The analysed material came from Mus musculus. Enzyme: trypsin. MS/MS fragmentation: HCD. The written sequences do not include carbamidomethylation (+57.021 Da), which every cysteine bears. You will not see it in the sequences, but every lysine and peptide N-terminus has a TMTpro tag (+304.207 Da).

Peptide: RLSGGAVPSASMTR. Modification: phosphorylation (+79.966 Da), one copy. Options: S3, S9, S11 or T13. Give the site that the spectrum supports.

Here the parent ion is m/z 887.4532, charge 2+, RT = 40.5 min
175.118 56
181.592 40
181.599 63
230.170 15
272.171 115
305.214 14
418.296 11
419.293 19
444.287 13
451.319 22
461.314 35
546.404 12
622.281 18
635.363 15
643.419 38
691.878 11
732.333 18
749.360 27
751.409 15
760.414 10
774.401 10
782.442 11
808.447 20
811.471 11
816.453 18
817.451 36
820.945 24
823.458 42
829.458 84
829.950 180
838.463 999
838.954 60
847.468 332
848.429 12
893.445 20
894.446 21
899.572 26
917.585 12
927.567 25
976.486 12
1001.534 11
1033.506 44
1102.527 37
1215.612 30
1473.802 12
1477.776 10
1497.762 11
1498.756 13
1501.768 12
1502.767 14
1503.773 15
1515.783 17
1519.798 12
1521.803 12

The site is S3, and the peptide is written RLS[Phospho]GGAVPSASMTR. y7 at 749.360, y10 at 976.486 and y11 at 1033.506: consistent with S3, not with S9. The modification must be on S3, not on S11, to fit y7 at 749.360, y10 at 976.486 and y11 at 1033.506. The fragment evidence, y7 at 749.360, y10 at 976.486 and y11 at 1033.506, agrees with S3 but not with T13.

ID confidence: near certain, 99%
Identified fragments: 838.463 = p-H3PO4++, 175.118 = y1, 1033.506 = y11, 643.419 = b3-H3PO4, 1102.527 = y12-H3PO4, 461.314 = b1, 1215.612 = y13-H3PO4, 749.360 = y7, 927.567 = b7-H3PO4, 732.333 = y7-NH3, 635.363 = b11-H3PO4++, 751.409 = b13-H3PO4++, 305.214 = intact tag, 976.486 = y10, 546.404 = a2, 848.429 = y8